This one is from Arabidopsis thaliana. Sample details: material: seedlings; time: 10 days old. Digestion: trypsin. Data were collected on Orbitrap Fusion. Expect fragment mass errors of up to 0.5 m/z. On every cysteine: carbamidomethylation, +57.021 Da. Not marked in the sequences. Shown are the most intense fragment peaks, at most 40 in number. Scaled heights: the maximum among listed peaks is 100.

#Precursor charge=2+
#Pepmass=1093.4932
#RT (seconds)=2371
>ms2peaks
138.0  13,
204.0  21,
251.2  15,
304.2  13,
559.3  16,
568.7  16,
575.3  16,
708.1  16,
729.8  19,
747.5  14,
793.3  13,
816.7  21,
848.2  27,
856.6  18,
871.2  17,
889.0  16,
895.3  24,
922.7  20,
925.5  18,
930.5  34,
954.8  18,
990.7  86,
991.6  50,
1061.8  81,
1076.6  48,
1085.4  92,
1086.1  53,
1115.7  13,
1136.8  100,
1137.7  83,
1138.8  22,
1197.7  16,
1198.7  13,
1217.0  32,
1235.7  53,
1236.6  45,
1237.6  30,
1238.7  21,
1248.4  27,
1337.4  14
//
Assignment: HLANGEESDNEIDCVSIAGR - low
Peak annotations:
1085.4	parent-NH3^2
990.7	y9
991.6	y9 M+1
925.5	a9
251.2	b2
304.2	b3-H2O